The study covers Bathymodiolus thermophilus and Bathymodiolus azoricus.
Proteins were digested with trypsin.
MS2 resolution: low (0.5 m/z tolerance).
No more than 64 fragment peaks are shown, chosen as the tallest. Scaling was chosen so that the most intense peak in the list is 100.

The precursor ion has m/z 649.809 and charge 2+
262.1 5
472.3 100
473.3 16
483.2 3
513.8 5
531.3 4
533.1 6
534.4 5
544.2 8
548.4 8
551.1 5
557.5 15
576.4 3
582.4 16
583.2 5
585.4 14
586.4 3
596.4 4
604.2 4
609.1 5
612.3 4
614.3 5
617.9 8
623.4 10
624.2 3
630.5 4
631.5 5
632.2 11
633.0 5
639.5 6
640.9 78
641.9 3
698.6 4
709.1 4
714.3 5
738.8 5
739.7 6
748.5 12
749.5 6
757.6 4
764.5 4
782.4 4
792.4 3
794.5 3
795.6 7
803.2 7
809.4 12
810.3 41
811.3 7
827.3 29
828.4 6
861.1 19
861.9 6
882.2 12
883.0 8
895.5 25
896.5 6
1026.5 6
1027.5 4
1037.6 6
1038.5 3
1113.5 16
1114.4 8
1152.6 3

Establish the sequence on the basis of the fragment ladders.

The precursor is at m/z 649.809, its charge is 2+, and its neutral mass is 1297.603 Da.

Stepping through the y ions from the C-terminus, beginning from water plus a proton (19.018):
y2 262.1: +243.1 = possibly D + K/Q, or E + N, or G + W, or R + S
y4 472.3: +210.2 = possibly L/I + P
y5 585.4: +113.1 = L/I
y6 748.5: +163.1 = Y
y7 895.5: +147.0 = a mass that would fit F, or M(+15.99)
y8 1026.5: +131.0 = M
y9 1113.5: +87.0 = S
MH+ exceeds the last y ion by 185.1, corresponding to possibly A + N, or G + K/Q

b series, N-terminal residue first, counted from a proton (1.007):
b? 551.1: +550.1 = a gap of unknown composition
b? 714.3: +163.2 = Y
b? 827.3: +113.0 = L/I
b? 1037.6: +210.3 = possibly L/I + P
b? 1152.6: +115.0 = D
From the last b ion to the whole peptide (MH+, less water): 128.0 = K/Q

From these steps alone: [185.1 Da]SM[147.0 Da]YL[210.3 Da]D(K/Q). L stands for leucine or isoleucine, which have the same mass.

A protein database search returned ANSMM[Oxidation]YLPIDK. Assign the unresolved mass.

185.1: AN, 185.080 by calculation
147.0: M[Oxidation], 147.035 by calculation
210.3: PI, 210.137 by calculation
The peptide's calculated mass is 1297.605 Da.

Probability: 95%
Peak identities: y(2)+ (262.1), y(4)+ (472.3), y(4)+ iso1 (473.3), y(8)++ (513.8), y(9)-H2O++ (548.4), b(5)+ (551.1), y(9)++ (557.5), y(5)+ (585.4), y(5)+ iso1 (586.4), y(10)++ (614.3), prec-H2O++ (640.9), b(6)+ (714.3), y(6)+ (748.5), y(6)+ iso1 (749.5), b(7)-H2O+ (809.4), b(7)-NH3+ (810.3), b(7)-NH3+ iso1 (811.3), b(7)+ (827.3), b(7)+ iso1 (828.4), y(7)+ (895.5), y(7)+ iso1 (896.5), y(8)+ (1026.5), y(8)+ iso1 (1027.5), b(9)+ (1037.6), b(9)+ iso1 (1038.5), y(9)+ (1113.5), y(9)+ iso1 (1114.4), b(10)+ (1152.6)